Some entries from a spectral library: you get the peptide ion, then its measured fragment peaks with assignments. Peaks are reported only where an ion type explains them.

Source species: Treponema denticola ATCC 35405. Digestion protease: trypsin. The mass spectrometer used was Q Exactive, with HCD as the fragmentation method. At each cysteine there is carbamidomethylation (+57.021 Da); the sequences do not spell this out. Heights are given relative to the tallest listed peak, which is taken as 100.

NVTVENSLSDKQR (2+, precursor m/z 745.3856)
173.129 35 internal VT-CO
175.119 31 y1
186.124 100 a2
201.124 24 internal VT
214.119 50 b2
297.156 47 b3-H2O
303.178 8 y2
315.166 19 b3
396.225 10 b4-H2O
431.273 48 y3
529.275 9 y4-NH3
633.333 23 y5
638.828 7 y11++
833.448 23 y7
930.467 10 y8-NH3
947.491 43 y8
1058.522 13 y9-H2O
1076.535 61 y9
1175.602 32 y10
1259.625 9 y11-NH3
1276.650 53 y11
Confidence: 0.99

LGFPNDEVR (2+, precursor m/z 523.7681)
120.081 100 imm. F
158.092 8 y1-NH3
171.113 10 b2
175.119 33 y1
274.188 17 y2
327.129 6 internal PND
365.180 15 y6++
403.231 12 y3
518.256 7 y4
615.275 7 y5-NH3
632.302 21 y5
712.326 6 y6-NH3
729.353 56 y6
933.441 10 y8
Confidence: 0.99

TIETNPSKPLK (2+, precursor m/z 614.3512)
129.102 17 y1-H2O
130.086 4 y1-NH3
147.113 9 y1
157.097 2 internal PS-CO
183.149 5 internal PL-CO
185.092 5 internal PS
187.144 100 a2
211.144 3 internal PL
212.103 4 internal NP
215.139 22 b2
216.099 3 internal TN
216.134 6 internal SK
243.134 2 internal IE
260.197 3 y2
295.176 3 internal PSK-H2O
299.136 2 internal NPS
313.187 26 internal PSK
326.171 2 b3-H2O
327.130 3 internal ETN-H2O
335.218 2 y6++
339.239 2 y3-H2O
344.182 3 b3
345.140 2 internal ETN
357.250 19 y3
427.227 4 b8-H2O++
485.345 4 y4
523.327 2 internal PSKPL
572.378 2 y5
651.419 2 y6-H2O
669.430 19 y6
783.473 4 y7
884.521 5 y8
995.551 3 y9-H2O
1013.562 9 y9
Confidence: 0.99

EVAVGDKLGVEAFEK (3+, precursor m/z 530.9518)
120.081 36 imm. F
129.102 100 y1-H2O
130.086 22 y1-NH3
143.118 40 internal VA-CO
147.113 26 y1
157.098 7 internal VG
171.113 14 internal VA
201.124 79 a2
211.107 11 b2-H2O
229.119 15 b2
244.129 9 internal DK
258.145 20 y2-H2O
276.155 15 y2
282.145 8 b3-H2O
286.141 6 internal GVE
300.152 6 b3
301.151 6 internal GDK
357.176 6 internal GVEA
414.236 11 internal GDKL
423.224 17 y3
494.261 16 y4
623.303 11 y5
722.372 5 y6
779.393 41 y7
892.477 20 y8
Confidence: 0.99

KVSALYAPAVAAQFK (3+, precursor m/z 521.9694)
120.081 56 imm. F
129.102 100 y1-H2O
130.086 20 y1-NH3
136.076 60 imm. Y
141.102 24 internal AP-CO
147.113 28 y1
169.097 28 internal AP
171.113 9 internal AV
200.103 7 internal AQ
240.135 9 internal APA
254.150 10 internal SAL-H2O
268.165 11 internal PAV
271.141 13 internal AAQ
272.160 10 internal SAL
294.181 24 y2
404.230 9 y3-H2O
405.215 10 y3-NH3
471.329 8 a5
493.279 14 y4
499.326 18 b5
564.315 22 y5
662.390 13 b6
663.384 22 y6
733.426 14 b7
734.423 20 y7
831.475 11 y8
Confidence: 0.99